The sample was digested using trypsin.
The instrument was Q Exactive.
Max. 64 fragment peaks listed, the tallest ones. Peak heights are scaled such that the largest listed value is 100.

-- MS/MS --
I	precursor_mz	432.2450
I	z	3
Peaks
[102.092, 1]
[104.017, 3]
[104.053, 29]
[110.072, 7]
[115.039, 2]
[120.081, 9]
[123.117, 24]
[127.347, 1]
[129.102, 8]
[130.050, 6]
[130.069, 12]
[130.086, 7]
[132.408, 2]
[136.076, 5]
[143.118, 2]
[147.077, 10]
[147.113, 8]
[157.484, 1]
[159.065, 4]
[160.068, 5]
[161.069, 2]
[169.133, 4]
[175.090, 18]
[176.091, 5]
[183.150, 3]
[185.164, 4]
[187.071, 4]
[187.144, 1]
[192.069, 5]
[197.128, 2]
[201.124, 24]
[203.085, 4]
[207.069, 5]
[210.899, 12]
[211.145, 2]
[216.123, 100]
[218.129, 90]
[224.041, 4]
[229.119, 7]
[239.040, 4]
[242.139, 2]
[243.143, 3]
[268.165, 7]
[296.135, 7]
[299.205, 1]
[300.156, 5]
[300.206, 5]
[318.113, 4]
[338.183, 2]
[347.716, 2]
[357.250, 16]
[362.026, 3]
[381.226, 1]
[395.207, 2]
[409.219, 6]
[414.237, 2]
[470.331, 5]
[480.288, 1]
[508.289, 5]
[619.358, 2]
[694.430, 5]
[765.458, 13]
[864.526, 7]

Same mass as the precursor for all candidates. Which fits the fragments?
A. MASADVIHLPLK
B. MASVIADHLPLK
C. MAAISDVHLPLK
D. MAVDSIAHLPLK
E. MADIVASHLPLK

Pick E, MADIVASHLPLK. b and y ions matched in the spectrum: 4 for A, 4 for B, 4 for C, 4 for D and 9 for E.

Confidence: very strong, 99%
Interpreted peaks: 104.05 immonium M, 175.09 a2, 357.25 y3, 765.46 y7, 147.11 y1, 129.10 y1-H2O, 864.53 y8, 110.07 immonium H, 130.09 y1-NH3, 296.14 int. ASH, 409.22 int. ASHL, 300.16 int. ADI, 470.33 y4, 176.09 a2 M+1, 694.43 y6, 318.11 b3, 203.09 b2, 347.72 y6²⁺, 338.18 int. SHL, 395.21 int. VASH